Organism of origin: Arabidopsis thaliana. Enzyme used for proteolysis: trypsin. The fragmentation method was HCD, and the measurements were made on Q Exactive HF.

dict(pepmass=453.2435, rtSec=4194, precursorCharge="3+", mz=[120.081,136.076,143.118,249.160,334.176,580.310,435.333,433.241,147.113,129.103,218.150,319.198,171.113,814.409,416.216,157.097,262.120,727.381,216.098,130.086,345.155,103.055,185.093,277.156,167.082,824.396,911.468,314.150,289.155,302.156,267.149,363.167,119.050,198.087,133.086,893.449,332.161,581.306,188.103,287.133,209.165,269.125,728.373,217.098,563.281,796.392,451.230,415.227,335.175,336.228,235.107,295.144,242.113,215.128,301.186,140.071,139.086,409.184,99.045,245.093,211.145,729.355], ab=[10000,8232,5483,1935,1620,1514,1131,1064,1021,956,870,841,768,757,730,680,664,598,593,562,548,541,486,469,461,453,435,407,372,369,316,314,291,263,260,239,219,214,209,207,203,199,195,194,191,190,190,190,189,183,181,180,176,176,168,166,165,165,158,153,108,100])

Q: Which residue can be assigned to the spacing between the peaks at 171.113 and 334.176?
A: The interval measures 163.063 and matches tyrosine (Y), residue mass 163.063.

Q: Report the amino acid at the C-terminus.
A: The residue is lysine (K).

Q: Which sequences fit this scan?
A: GLYLPSFFNTAK
Assignment confidence: 0.99
Lower-ranked matches: none found

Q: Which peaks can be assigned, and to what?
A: 120.08 -> imm F, 129.10 -> y_1-H2O, 130.09 -> y_1-NH3, 136.08 -> imm Y, 143.12 -> a_2, 147.11 -> y_1, 157.10 -> internal PS-CO, 167.08 -> internal PS-H2O, 171.11 -> b_2, 185.09 -> internal PS, 188.10 -> internal NT-CO, 198.09 -> internal NT-H2O, 211.15 -> internal LP, 216.10 -> internal NT, 217.10 -> internal SF-H2O, 218.15 -> y_2, 235.11 -> internal SF, 249.16 -> internal LY-CO, 262.12 -> internal FN, 267.15 -> internal FF-CO, 269.13 -> internal NTA-H2O, 277.16 -> internal LY, 287.13 -> internal NTA, 295.14 -> internal FF, 301.19 -> y_3-H2O, 314.15 -> internal PSF-H2O, 319.20 -> y_3, 332.16 -> internal PSF, 334.18 -> b_3, 345.16 -> internal FNT-H2O, 363.17 -> internal FNT, 409.18 -> internal FFN, 415.23 -> y_4-H2O, 416.22 -> y_4-NH3, 433.24 -> y_4, 563.28 -> y_5-NH3, 580.31 -> y_5, 727.38 -> y_6, 796.39 -> y_7-H2O, 814.41 -> y_7, 893.45 -> y_8-H2O, 911.47 -> y_8

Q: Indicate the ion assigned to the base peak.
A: m/z 120.081: imm F, the immonium ion of phenylalanine.

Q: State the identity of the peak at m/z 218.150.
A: m/z 218.150 represents y_2, namely the last 2 residues (AK), charge 1+.